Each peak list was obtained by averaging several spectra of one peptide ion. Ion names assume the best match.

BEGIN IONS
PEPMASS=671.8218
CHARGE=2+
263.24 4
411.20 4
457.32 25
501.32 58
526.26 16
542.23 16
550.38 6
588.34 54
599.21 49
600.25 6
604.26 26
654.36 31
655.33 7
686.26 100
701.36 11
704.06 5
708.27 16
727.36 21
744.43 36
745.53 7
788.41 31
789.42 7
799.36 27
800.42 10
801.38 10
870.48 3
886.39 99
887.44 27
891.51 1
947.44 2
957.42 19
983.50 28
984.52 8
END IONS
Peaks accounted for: [(542.23, "y_4"), (599.21, "y_5"), (686.26, "y_6"), (799.36, "y_7"), (886.39, "y_8"), (957.42, "y_9"), (457.32, "b_5"), (744.43, "b_8"), (801.38, "b_9"), (501.32, "y_5-H3PO4"), (588.34, "y_6-H3PO4"), (701.36, "y_7-H3PO4"), (788.41, "y_8-H3PO4"), (526.26, "b_6-H2O"), (727.36, "b_8-NH3"), (870.48, "b_10-H2O"), (983.50, "b_11-H2O"), (600.25, "y_5 13C"), (745.53, "b_8 13C"), (789.42, "y_8-H3PO4 13C"), (800.42, "y_7 13C"), (887.44, "y_8 13C")]
Candidate: GINTASISGSIS[Phospho]R 70% / GINTASISGS[Phospho]ISR 30%
The peaks do not settle the modification site.

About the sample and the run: The specimen is from Plasmodium falciparum. Fragmentation = CID. Fragment masses are of low resolution, good to about 0.5 m/z.